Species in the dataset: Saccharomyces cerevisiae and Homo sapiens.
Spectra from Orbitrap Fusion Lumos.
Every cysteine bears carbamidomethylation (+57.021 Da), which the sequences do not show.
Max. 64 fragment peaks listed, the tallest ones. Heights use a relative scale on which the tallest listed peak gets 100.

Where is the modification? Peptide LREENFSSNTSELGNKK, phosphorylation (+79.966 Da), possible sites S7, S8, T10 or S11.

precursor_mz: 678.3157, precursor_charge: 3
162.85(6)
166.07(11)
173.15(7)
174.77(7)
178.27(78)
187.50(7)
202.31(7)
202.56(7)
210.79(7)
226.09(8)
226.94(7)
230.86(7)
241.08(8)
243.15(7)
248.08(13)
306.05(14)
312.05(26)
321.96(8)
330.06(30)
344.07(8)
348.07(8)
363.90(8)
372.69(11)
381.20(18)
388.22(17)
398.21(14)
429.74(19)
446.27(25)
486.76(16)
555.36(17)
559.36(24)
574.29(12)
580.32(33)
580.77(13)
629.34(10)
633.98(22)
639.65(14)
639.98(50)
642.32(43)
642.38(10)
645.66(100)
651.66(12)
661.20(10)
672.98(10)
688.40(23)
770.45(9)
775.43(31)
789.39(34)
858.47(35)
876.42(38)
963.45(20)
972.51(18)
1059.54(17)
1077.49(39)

Localization to T10 is in line with y7^2+ at 388.22 and y7 at 775.43; localization to S11 is not. Take b8 at 963.45 and b9 at 1077.49: this evidence fits T10 and not S8. Agreement with b7 at 876.42, b8 at 963.45 and b9 at 1077.49 is found for T10 but not for S7. Site assignment: T10 (LREENFSSNT[Phospho]SELGNKK).

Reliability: probable
Runners-up: LREENFSSNTS[Phospho]ELGNKK [outside chance]
Annotated peaks, assuming the first: precursor-H3PO4^3+ = 645.66, b5 = 642.32, b9 = 1077.49, b7 = 876.42, y8-H3PO4 = 858.47, b6 = 789.39, y7 = 775.43, y4 = 446.27, y5 = 559.36, y6 = 688.40, b8 = 963.45, y8-H3PO4^2+ = 429.74, y9-H3PO4 = 972.51, y10-H3PO4 = 1059.54, y7^2+ = 388.22, y9-H3PO4^2+ = 486.76, b10-H3PO4^2+ = 580.77, NK internal = 243.15